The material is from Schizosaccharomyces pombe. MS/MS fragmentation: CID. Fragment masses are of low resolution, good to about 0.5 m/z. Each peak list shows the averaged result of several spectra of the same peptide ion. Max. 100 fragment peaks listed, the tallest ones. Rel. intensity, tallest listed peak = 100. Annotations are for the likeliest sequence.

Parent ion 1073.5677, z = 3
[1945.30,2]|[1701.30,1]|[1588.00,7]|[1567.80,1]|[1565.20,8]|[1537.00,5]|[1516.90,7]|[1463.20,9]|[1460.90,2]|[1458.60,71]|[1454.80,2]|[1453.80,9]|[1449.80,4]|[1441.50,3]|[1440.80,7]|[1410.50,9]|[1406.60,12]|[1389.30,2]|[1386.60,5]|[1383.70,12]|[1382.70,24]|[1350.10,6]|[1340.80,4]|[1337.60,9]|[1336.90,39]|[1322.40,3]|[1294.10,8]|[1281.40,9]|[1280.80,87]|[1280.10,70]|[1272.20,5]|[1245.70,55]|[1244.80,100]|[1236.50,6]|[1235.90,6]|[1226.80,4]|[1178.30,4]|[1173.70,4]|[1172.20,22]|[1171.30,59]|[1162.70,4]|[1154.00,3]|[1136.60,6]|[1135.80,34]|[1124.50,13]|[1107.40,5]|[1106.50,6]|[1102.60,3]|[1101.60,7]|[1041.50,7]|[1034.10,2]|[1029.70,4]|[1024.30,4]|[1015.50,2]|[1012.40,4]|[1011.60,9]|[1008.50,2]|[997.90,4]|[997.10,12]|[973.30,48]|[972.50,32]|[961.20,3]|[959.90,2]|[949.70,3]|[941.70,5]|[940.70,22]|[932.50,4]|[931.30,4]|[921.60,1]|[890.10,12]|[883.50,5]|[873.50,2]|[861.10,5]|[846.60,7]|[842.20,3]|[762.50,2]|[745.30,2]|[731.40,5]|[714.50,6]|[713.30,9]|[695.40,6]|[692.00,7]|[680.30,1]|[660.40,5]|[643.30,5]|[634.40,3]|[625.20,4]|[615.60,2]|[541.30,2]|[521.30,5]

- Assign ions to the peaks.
  521.30 y4, 634.40 y5 +L, 762.50 y6 +Q, 972.50 y8 +PL, 1101.60 y9 +E, 1382.70 y12 +PLA, 692.00 y12^2, 1453.80 y13 +A, 846.60 y15^2 +TH, 890.10 y16^2 +S, 997.10 y18^2 +LT, 1135.80 y20^2 +NY, 1171.30 y21^2 +A, 1244.80 y22^2 +F, 1280.10 y23^2 +A, 1336.90 y24^2 +L, 1410.50 y25^2 +F, 1458.60 y26^2 +P, 660.40 b6, 731.40 b7 +A, 1440.80 b13, 883.50 b16^2 +STH, 1124.50 b21^2, 1406.60 b26^2, 1463.20 b27^2 +N, 1537.00 b28^2 +F, 713.30 b7-H2O, 940.70 y17^2 or y25^3, 1102.60 y9 M+1, 1383.70 y12 M+1, 1454.80 y13 M+1

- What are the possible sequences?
  TSNPFLAFANYLTSTHAPLAEPLQLLNFK (confident)

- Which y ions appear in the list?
  y4, y5, y6, y8, y9, y12, y13, y15, y16, y18, y20, y21, y22, y23, y24, y25 and y26.